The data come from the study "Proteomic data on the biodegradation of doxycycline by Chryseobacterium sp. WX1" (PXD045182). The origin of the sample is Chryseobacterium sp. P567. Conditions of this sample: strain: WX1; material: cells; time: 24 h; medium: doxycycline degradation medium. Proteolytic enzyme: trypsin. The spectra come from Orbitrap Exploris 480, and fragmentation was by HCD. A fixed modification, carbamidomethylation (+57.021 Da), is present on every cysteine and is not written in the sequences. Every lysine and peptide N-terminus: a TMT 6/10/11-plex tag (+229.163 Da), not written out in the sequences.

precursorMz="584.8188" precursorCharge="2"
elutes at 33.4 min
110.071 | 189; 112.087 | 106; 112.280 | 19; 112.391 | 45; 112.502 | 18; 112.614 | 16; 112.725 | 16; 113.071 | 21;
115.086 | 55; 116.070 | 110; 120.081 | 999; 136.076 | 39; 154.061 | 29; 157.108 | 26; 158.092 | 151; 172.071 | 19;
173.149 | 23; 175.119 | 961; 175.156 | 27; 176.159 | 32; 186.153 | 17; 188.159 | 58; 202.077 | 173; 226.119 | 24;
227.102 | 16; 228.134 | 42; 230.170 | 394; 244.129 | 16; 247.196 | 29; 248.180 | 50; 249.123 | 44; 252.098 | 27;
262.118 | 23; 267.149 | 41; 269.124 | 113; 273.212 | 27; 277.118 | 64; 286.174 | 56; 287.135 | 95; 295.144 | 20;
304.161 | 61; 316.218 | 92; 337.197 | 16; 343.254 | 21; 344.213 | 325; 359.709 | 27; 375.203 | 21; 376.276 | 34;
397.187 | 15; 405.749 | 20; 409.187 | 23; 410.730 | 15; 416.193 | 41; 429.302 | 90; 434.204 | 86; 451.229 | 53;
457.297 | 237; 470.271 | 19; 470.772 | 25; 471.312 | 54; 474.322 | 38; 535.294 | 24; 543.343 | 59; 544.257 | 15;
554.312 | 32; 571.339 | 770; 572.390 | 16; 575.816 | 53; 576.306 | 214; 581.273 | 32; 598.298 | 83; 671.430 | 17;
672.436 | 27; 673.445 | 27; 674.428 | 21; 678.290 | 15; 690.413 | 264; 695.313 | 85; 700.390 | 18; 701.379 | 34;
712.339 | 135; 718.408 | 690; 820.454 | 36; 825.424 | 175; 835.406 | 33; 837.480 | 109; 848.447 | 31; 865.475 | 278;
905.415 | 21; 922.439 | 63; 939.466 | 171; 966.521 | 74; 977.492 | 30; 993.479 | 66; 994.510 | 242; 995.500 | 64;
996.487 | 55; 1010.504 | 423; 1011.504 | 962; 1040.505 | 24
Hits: {"NLNFFER": 0.99}
Modified residues: only the fixed ones
Molecular formula: C51[13C]4H82N13[15N]O14
Precursor mass error: -0.8 ppm
Intensity explained: 67%
Bond coverage: 6 of 6
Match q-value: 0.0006
Order taken from the database: none
Fragment assignments:
175.119 → y1
304.161 → y2
451.229 → y3
598.298 → y4
712.339 → y5
825.424 → y6
344.213 → b1
457.297 → b2
571.339 → b3
718.408 → b4
865.475 → b5
994.510 → b6
157.108 → y1-18
158.092 → y1-17
287.135 → y2-17
434.204 → y3-17
581.273 → y4-17
695.313 → y5-17
554.312 → b3-17
701.379 → b4-17
848.447 → b5-17
977.492 → b6-17
316.218 → a1
429.302 → a2
543.343 → a3
690.413 → a4
837.480 → a5
966.521 → a6
575.816 → parent-18(2+)
576.306 → parent-17(2+)
228.134 → LN internal
249.123 → FE-28 internal
262.118 → NF internal
267.149 → FF-28 internal
277.118 → FE internal
295.144 → FF internal
375.203 → LNF internal
409.187 → NFF internal
112.087 → imm. R-17
120.081 → imm. F
230.170 → whole tag